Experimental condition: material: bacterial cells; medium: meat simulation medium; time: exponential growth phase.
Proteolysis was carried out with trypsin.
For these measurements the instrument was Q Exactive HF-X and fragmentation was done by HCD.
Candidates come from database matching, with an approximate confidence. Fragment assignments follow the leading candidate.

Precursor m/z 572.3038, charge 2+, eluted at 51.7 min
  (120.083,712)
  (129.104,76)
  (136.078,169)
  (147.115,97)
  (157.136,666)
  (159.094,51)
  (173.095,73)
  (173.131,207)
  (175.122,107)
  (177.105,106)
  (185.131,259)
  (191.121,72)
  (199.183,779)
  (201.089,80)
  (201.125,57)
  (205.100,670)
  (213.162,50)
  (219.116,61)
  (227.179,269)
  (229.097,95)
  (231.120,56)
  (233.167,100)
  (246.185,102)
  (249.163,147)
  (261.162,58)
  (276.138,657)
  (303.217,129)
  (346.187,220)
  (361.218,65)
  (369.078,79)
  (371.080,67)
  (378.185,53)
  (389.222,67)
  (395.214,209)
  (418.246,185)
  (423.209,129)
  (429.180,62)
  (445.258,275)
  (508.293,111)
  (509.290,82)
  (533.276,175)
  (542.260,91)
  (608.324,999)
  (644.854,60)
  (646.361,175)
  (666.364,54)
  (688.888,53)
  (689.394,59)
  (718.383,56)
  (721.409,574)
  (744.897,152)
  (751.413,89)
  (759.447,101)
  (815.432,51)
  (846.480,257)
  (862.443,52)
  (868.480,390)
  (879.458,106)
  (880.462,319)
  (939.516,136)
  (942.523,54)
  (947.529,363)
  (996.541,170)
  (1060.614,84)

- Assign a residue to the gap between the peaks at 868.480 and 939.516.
  gap=71.036; residue=alanine (A); residue mass=71.037

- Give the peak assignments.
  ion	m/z
y1 +R	175.122
y3 +GN	346.187
y4 +V	445.258
y5 +Y	608.324
y6 +I	721.409
y7 +F	868.480
y8 +A	939.516
y9 +G	996.541
b2 +FG	205.100
b3 +A	276.138
b4 +F	423.209
a2	177.105
a4	395.214
int(AF-CO)	191.121
int(AF)	219.116
int(FI-CO)	233.167
int(FI)	261.162
int(GAFI)	389.222
imm(F)	120.083
imm(Y)	136.078

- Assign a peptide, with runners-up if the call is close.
  FGAFIYVGNR 90%